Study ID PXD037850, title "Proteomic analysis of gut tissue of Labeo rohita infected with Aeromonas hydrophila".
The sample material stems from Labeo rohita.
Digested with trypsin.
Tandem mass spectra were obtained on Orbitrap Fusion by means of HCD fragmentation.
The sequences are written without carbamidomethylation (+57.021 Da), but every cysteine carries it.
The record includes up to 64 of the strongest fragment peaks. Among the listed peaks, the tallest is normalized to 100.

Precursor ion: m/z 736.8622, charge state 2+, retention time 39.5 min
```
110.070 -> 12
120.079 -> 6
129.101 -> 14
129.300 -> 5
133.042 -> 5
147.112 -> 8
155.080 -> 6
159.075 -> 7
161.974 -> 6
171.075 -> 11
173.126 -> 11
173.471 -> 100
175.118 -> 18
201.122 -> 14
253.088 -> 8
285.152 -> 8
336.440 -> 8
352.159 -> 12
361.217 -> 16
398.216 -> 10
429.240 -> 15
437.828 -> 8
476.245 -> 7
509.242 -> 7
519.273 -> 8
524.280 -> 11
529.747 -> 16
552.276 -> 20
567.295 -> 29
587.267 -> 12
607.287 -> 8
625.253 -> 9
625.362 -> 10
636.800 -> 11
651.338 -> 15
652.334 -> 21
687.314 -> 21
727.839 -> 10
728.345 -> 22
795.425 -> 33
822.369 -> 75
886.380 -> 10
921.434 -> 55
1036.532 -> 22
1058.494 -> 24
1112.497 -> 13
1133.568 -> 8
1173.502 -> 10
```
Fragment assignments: 110.070 = immonium H; 173.126 = a2; 175.118 = y1; 201.122 = b2; 352.159 = int VDH; 361.217 = y3; 476.245 = y4; 524.280 = a5; 529.747 = y9++; 552.276 = b5; 587.267 = y10++; 607.287 = y5; 636.800 = y11++; 651.338 = b6; 687.314 = y12++; 727.839 = prec-H2O++; 728.345 = prec-NH3++; 822.369 = y7; 921.434 = y8; 1058.494 = y9; 1112.497 = b10; 1173.502 = y10
Peptide call: VTVDHVSQMDSVR
Posterior probability: 0.99
Other contenders: -
Molecular formula: C60H101N19O22S | Calculated mass: 1471.7089 Da | Intensity explained: 52% | Measured neutral mass: 1471.710 Da | Order taken from the database: S7-Q8, S11-V12